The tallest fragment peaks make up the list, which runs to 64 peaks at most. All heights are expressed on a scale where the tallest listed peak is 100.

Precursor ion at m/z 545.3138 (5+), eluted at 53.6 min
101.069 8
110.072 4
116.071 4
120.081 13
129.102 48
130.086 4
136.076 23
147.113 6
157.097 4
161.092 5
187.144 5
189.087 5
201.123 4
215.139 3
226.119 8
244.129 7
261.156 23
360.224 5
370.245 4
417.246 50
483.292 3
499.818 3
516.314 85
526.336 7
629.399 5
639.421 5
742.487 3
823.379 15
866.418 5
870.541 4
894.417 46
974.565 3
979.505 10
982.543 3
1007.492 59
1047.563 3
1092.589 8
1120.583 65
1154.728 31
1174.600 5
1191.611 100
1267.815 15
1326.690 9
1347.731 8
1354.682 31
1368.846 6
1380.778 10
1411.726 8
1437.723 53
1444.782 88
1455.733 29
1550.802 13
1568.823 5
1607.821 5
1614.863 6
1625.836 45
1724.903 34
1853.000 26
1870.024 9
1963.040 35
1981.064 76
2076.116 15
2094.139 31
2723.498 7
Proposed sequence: NGQTREHALLAYTLGVKQLIVGVNK, probability 0.99
Modifications: none | Elemental formula: C121H204N36O35 | Theoretical neutral mass: 2721.5290 Da | Error: +1.3 ppm | Cleavages seen: 18 of 24
Assignments:
y1 +K 147.113
y2 +N 261.156
y3 +V 360.224
y4 +G 417.246
y5 +V 516.314
y6 +I 629.399
y7 +L 742.487
y8 +Q 870.541
y9^2+ +K 499.818
y11 +GV 1154.728
y12 +L 1267.815
y13 +T 1368.846
b7 823.379
b8 +A 894.417
b9 +L 1007.492
b10 +L 1120.583
b11 +A 1191.611
b12 +Y 1354.682
b13 +T 1455.733
b14 +L 1568.823
b15 +G 1625.836
b16 +V 1724.903
b17 +K 1853.000
b18 +Q 1981.064
b19 +L 2094.139
b19^2+ 1047.563
y1-H2O 129.102
y1-NH3 130.086
y2-NH3 244.129
b11-NH3 1174.600
b13-H2O 1437.723
b14-H2O 1550.802
b15-H2O 1607.821
b18-H2O 1963.040
b19-H2O 2076.116
a8 866.418
a9 979.505
a10 1092.589
a12 1326.690
internal GV 157.097
internal TL-CO 187.144
internal TL 215.139
internal KQL 370.245
imm. Q 101.069
imm. H 110.072
imm. Y 136.076

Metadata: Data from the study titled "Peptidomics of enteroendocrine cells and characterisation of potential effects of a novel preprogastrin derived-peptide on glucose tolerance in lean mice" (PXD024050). Organism: Mus musculus. Digestion was done with trypsin. Data were collected on Q Exactive.